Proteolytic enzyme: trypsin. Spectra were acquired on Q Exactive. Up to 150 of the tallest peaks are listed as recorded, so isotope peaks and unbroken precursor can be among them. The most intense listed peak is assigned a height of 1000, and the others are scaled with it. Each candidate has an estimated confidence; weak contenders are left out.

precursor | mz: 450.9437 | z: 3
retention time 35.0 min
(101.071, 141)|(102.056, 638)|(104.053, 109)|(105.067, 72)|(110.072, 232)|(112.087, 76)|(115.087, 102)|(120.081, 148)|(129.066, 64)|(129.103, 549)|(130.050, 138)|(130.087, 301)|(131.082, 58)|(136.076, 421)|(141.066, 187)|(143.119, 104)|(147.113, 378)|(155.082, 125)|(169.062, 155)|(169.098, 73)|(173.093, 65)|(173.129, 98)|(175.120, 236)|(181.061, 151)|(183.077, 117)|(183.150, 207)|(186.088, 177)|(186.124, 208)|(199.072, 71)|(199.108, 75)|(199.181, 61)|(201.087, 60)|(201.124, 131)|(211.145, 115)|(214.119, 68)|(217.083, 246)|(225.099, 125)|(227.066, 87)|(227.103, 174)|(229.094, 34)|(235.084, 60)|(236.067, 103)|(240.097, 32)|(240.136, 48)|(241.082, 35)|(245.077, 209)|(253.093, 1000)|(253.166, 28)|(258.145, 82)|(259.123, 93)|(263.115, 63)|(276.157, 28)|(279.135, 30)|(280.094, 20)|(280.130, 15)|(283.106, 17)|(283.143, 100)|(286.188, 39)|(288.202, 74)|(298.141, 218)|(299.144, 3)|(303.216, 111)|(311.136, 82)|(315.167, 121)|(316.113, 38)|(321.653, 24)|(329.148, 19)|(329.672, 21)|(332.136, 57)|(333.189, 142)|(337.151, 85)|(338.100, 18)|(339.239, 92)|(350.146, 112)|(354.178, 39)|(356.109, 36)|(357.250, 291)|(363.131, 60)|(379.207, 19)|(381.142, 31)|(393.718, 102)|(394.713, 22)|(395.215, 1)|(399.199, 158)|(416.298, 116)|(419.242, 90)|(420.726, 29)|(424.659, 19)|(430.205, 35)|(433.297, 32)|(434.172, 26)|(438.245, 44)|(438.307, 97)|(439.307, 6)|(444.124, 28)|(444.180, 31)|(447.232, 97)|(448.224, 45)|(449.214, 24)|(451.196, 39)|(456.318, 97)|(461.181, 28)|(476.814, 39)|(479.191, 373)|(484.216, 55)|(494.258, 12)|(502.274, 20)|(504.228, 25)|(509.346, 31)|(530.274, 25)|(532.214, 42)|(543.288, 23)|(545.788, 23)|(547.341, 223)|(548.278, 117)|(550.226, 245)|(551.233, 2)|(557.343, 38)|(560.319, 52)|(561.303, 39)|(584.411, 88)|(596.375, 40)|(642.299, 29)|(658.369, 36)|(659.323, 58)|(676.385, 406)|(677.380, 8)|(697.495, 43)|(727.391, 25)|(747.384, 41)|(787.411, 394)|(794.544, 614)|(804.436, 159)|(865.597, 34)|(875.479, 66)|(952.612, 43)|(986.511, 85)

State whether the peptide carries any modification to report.
Modifications to report: none.

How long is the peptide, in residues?
Peptide length = 13 residues.

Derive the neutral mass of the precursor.
1349.809 Da, which is the difference m/z − 1.00728 multiplied by 3.

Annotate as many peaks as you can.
[(129.103, "y1-H2O+"), (130.087, "y1-NH3+"), (147.113, "y1+"), (169.062, "b2-NH3+"), (186.088, "b2+"), (283.106, "b3-NH3+"), (339.239, "y3-H2O+"), (357.250, "y3+"), (399.199, "b4+"), (433.297, "y8++"), (438.307, "y4-H2O+"), (439.307, "y4-H2O+ M+1"), (456.318, "y4+"), (476.814, "y9++"), (584.411, "y5+"), (697.495, "y6+"), (794.544, "y7+"), (865.597, "y8+"), (952.612, "y9+")]

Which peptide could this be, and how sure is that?
- ANNVSAPIKVPIK, confident, 99%
Likely co-fragmented peptide: DHPEAEDEAQEMLRK, charge 4, m/z 450.21; its peaks: b2+ 253.093, y2+ 303.216, b3+ 350.146, y3+ 416.298, b4+ 479.191, y4+ 547.341, b5+ 550.226, y5+ 676.385, y6+ 804.436, y7+ 875.479